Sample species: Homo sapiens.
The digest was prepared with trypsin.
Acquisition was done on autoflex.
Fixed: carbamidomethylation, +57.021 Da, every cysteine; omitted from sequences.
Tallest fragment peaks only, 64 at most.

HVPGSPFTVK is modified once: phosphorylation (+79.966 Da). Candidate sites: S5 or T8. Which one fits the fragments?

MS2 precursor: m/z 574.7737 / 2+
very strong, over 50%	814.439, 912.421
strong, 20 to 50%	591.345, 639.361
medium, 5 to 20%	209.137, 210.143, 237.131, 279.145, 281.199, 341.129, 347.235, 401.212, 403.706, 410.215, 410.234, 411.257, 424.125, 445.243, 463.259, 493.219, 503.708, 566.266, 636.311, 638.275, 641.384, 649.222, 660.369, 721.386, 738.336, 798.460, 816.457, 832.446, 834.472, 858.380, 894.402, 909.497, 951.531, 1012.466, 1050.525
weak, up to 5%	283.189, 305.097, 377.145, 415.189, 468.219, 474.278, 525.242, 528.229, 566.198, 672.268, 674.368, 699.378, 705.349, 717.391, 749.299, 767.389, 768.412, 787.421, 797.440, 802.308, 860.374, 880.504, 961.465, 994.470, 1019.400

A modification at S5 accounts for y3 at 347.235 and y5 at 591.345, whereas one at T8 does not. The modification sits at S5, so the peptide is HVPGS[Phospho]PFTVK.

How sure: very high
Labelled peaks: 347.235 -> y3; 591.345 -> y5; 912.421 -> y8; 237.131 -> b2; 660.369 -> y6-H3PO4; 717.391 -> y7-H3PO4; 814.439 -> y8-H3PO4; 894.402 -> y8-H2O; 994.470 -> y9-NH3; 279.145 -> b6-H3PO4^2; 209.137 -> a2; 566.266 -> parent-NH3^2; 445.243 -> PFTV internal; 566.198 -> PGS[Phospho]PF internal